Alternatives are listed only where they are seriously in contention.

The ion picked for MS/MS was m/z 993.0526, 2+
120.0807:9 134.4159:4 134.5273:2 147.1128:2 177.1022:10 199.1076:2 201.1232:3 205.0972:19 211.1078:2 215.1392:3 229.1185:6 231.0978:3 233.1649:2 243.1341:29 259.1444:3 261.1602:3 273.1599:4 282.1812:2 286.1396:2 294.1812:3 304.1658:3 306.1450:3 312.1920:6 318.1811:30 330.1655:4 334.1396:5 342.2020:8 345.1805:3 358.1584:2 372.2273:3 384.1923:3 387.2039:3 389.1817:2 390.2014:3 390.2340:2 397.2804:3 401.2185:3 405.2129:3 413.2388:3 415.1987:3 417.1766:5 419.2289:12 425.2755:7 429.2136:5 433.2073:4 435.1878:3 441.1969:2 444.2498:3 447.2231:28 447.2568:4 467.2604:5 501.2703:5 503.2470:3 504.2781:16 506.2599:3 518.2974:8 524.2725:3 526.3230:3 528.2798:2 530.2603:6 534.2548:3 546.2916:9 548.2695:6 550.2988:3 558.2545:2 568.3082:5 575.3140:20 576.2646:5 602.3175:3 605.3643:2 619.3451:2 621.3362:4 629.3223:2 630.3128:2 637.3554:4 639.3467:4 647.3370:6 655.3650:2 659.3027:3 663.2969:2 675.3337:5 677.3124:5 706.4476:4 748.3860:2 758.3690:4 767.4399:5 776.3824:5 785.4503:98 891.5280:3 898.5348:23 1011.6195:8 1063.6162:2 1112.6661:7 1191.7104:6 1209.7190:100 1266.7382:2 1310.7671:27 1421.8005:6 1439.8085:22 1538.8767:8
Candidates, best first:
* GFLEVETPTLLPIAGGATAK	99%
Modifications: none
Molecular formula: C91H149N21O28
Mass error: +1.3 ppm
Matched intensity: 78%
Bonds covered: 15 of 19
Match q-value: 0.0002
From protein: Lysine--tRNA ligase (lysS, A0A857DGK2)
Neutral mass: 1984.091 Da
Marked peaks: 120.0807 [imm F]; 147.1128 [y1]; 177.1022 [a2]; 199.1076 [int TP]; 201.1232 [y2-NH3]; 205.0972 [b2]; 211.1078 [int EV-H2O]; 215.1392 [int TL]; 229.1185 [int EV]; 231.0978 [int ET]; 233.1649 [int FL-CO]; 243.1341 [int LE]; 261.1602 [int FL]; 282.1812 [int PIA]; 294.1812 [int PTL-H2O]; 312.1920 [int PTL]; 318.1811 [b3]; 330.1655 [int VET]; 342.2020 [int LEV]; 358.1584 [int EVE]; 372.2273 [y4-H2O]; 390.2014 [int FLE]; 390.2340 [y4]; 413.2388 [int TPTL]; 419.2289 [a4]; 425.2755 [int PTLL]; 429.2136 [b4-H2O]; 447.2231 [b4]; 447.2568 [y5]; 467.2604 [int PIAGGA]; 504.2781 [y6]; 518.2974 [a5]; 528.2798 [b5-H2O]; 546.2916 [b5]; 575.3140 [y7]; 605.3643 [y13^2]; 647.3370 [a6]; 675.3337 [b6]; 748.3860 [a7]; 758.3690 [b7-H2O]; 767.4399 [y9-H2O]; 776.3824 [b7]; 785.4503 [y9]; 898.5348 [y10]; 1011.6195 [y11]; 1112.6661 [y12]; 1191.7104 [y13-H2O]; 1209.7190 [y13]; 1310.7671 [y14]; 1421.8005 [y15-H2O]; 1439.8085 [y15]

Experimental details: The sample comes from Dehalobacter restrictus. The peptides result from digestion with trypsin. Recorded with HCD fragmentation (instrument: Orbitrap Exploris 480).